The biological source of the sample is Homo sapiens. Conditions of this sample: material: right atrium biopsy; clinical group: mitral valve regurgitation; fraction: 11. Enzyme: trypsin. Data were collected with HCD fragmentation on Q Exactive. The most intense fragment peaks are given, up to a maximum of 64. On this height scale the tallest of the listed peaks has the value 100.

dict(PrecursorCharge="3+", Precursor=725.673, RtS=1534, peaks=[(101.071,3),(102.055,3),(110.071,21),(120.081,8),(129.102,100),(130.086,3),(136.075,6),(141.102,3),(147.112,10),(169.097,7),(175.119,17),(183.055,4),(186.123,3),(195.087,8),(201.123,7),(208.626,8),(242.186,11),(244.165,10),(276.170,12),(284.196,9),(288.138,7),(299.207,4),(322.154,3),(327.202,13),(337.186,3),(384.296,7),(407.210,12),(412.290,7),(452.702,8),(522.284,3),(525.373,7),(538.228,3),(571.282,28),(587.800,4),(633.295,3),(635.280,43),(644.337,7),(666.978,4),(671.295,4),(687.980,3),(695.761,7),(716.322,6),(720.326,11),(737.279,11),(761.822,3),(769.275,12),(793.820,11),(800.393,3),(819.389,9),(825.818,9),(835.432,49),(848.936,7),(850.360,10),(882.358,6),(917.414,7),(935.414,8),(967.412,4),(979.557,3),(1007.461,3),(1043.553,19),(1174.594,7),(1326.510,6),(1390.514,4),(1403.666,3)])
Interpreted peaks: 635.280 -> y5, 571.282 -> y5-CH4SO, 110.071 -> Imm-H, 175.119 -> y1, 769.275 -> y13 2+, 242.186 -> b2, 737.279 -> y13-CH4SO 2+, 793.820 -> y14-CH4SO 2+, 850.360 -> y15-CH4SO 2+, 825.818 -> y14 2+, 819.389 -> b15 2+, 284.196 -> int. GII, 935.414 -> y17-CH4SO 2+, 525.373 -> b5, 412.290 -> b4, 695.761 -> y12 2+, 384.296 -> a4, 882.358 -> y15 2+, 1326.510 -> y12-CH4SO, 1390.514 -> y12, 967.412 -> y17 2+, 299.207 -> b3, 538.228 -> y4, 102.055 -> Imm-E, 1403.666 -> b13, 322.154 -> y2, 141.102 -> b3-H2O 2+, 687.980 -> y18 3+
Proposed peptides:
  LKGIIIM[Oxidation]GEDDDSHPSEM[Oxidation]R (prob. 99%)
Molecular formula: C89H147N25O34S2
Monoisotopic mass: 2173.9984 Da
Protein match: PITH domain-containing protein 1 (PITHD1, Q9GZP4)
Species: Homo sapiens
Neutral mass: 2173.997 Da
Order taken from the database: G8-S13, S16-E17